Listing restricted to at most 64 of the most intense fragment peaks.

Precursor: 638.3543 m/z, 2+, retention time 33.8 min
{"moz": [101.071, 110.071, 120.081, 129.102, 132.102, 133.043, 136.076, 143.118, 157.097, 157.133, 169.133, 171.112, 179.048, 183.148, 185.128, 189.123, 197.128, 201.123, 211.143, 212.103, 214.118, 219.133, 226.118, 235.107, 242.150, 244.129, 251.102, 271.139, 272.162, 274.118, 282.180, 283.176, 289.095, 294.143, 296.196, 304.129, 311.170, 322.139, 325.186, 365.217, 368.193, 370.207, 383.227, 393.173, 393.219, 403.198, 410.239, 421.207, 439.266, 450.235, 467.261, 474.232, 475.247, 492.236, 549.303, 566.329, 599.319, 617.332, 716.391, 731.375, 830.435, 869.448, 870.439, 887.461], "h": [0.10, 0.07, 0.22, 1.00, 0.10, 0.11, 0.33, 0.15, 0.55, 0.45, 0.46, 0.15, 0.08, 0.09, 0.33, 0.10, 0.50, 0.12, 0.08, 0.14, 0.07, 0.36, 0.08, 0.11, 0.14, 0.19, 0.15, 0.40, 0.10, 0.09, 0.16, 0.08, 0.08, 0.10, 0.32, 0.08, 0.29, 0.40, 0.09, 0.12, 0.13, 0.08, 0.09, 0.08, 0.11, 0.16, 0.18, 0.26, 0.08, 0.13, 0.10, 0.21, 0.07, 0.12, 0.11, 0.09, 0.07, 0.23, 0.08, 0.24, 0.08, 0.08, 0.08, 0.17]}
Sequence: GVNPVVSYAVALS (near certain, 99%)
PTMs: none
Explained intensity: 50%
Peptide ends: one end was not made by the enzyme
Stretches of unproven order: G1-V2, S7-A9, V10-A11, L12-S13
Assignments: y2 (219.133), b2 (157.097), b3 (271.139), b4 (368.193), b5 (467.261), b6 (566.329), b9 (887.461), y2-H2O (201.123), y3-H2O (272.162), b5-NH3 (450.235), b6-NH3 (549.303), b9-H2O (869.448), b9-NH3 (870.439), a2 (129.102), a5 (439.266), int(AVA) (242.150), int(PVV) (296.196), int(SYA-H2O) (304.129), int(VNP) (311.170), int(SYA) (322.139), int(PVVS) (383.227), int(VNPV) (410.239), int(VSYA) (421.207), int(PVVSYA) (617.332), imm Y (136.076)

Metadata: Sample species: Homo sapiens. The digest was prepared with trypsin. Run on Q Exactive, fragmented with HCD.